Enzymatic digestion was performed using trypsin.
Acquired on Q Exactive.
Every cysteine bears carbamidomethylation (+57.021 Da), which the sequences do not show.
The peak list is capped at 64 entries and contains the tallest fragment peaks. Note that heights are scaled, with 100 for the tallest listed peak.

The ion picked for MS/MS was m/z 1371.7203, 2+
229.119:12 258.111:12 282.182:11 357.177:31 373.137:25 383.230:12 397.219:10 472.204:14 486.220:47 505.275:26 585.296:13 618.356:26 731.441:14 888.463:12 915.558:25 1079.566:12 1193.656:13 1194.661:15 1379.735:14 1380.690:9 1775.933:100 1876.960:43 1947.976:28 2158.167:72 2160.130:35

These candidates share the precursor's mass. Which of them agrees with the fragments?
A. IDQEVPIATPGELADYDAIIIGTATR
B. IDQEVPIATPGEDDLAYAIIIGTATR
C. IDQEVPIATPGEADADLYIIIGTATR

A (IDQEVPIATPGELADYDAIIIGTATR). The counts of b and y ions that match are 16 for A, 14 for B and 13 for C.

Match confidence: near certain
Identified fragments: y17 (1775.933), y21 (2158.167), b4 (486.220), y18 (1876.960), b3 (357.177), y19 (1947.976), y5 (505.275), y6 (618.356), y9 (915.558), internal-DQE (373.137), y11+i (1194.661), internal-DQEV (472.204), y7 (731.441), y13 (1379.735), y11 (1193.656), b5 (585.296), b2 (229.119), y17^2 (888.463), y21^2 (1079.566), internal-PIAT (383.230), internal-QE (258.111), internal-PIA (282.182)